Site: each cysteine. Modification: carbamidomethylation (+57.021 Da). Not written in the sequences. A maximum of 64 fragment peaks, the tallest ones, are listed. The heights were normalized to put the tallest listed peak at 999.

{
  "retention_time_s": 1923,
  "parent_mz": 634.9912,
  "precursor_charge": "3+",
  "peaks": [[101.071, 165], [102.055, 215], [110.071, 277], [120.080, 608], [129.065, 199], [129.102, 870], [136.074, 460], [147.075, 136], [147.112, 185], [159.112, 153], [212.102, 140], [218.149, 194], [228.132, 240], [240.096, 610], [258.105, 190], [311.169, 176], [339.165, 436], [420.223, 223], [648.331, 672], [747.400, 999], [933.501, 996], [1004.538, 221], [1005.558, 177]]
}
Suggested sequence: EQVQGQQTASVVVEMAAK
Confidence: very likely
Could also be: none
Modifications: none | Formula: C79H135N23O29S | Precursor mass error: +0.0 ppm | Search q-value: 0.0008 | Protein match: Glycine--tRNA ligase beta subunit (glyS, Q9KVW8) | Species: Vibrio cholerae | Residues whose order the peaks leave open: E1-Q2, V3-T8, S10-V11, V13-E14, M15-A16
Explained peaks: y7 = 747.40; y9 = 933.50; y1-H2O = 129.10; y6 = 648.33; b2-H2O = 240.10; b3-H2O = 339.17; internal-QV = 228.13; y4 = 420.22; y10 = 1004.54; a1 = 102.06; y2 = 218.15; b2 = 258.11; y1 = 147.11; imm. Q = 101.07

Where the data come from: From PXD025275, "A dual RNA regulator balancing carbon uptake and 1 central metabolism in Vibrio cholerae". The sample originates from Vibrio cholerae O1 biovar El Tor str. N16961. Proteolysis: trypsin. These are HCD spectra acquired on Q Exactive Plus.